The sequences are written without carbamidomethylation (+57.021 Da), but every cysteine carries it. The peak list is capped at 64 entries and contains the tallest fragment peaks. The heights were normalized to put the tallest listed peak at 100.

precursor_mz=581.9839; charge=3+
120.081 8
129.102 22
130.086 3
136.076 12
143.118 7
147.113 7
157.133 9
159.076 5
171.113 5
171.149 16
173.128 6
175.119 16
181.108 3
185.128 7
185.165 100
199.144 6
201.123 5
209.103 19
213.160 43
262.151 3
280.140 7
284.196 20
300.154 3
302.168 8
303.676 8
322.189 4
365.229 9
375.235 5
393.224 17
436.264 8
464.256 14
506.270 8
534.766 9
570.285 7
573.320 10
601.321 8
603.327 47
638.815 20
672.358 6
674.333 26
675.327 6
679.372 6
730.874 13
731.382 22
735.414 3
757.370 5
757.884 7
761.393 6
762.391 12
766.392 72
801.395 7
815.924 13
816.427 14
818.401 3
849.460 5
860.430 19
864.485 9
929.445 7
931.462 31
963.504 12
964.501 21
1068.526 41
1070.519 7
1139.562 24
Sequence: LVALAHAHAEQPMLSR
Est. probability: 99%
Other contenders: none close
Chemical formula: C76H126N24O21S
Calculated mass: 1742.9250 Da
Error: +2.8 ppm
Explained intensity: 72%
Bonds covered: 15 of 15
Residues whose order the peaks leave open: none
What each peak is:
120.081 8 n/a
129.102 22 n/a
130.086 3 n/a
136.076 12 n/a
143.118 7 int(VA-CO)
147.113 7 n/a
157.133 9 int(AL-CO)
159.076 5 n/a
171.113 5 int(VA)
171.149 16 n/a
173.128 6 int(LS-CO)
175.119 16 y1
181.108 3 int(AH-CO)
185.128 7 int(AL)
185.165 100 a2
199.144 6 n/a
201.123 5 int(LS)
209.103 19 int(AH)
213.160 43 b2
262.151 3 y2
280.140 7 int(AHA)
284.196 20 b3
300.154 3 n/a
302.168 8 y5 2+
303.676 8 n/a
322.189 4 int(LAH)
365.229 9 n/a
375.235 5 y3
393.224 17 int(ALAH)
436.264 8 n/a
464.256 14 n/a
506.270 8 y4
534.766 9 y9 2+
570.285 7 y10 2+
573.320 10 n/a
601.321 8 n/a
603.327 47 y5
638.815 20 y11 2+
672.358 6 n/a
674.333 26 y12 2+
675.327 6 n/a
679.372 6 n/a
730.874 13 y13 2+
731.382 22 y6
735.414 3 n/a
757.370 5 n/a
757.884 7 y14-NH3 2+
761.393 6 n/a
762.391 12 n/a
766.392 72 y14 2+
801.395 7 n/a
815.924 13 y15 2+
816.427 14 y15 2+ 13C
818.401 3 n/a
849.460 5 n/a
860.430 19 y7
864.485 9 n/a
929.445 7 n/a
931.462 31 y8
963.504 12 n/a
964.501 21 n/a
1068.526 41 y9
1070.519 7 n/a
1139.562 24 y10

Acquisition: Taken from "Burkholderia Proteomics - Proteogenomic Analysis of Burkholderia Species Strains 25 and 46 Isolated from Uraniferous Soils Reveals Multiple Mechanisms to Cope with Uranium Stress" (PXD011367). The sample is from Burkholderia sp. H5.7(2011). Recorded for this sample: strain: SRS-46; genome: SAMN08567954; material: cells; treatment: uranyl nitrate; dose: 1000 µM uranium; time: 1 day; medium: 4 M medium with 0.04% yeast extract. The proteins underwent trypsin digestion. Data were collected on Q Exactive.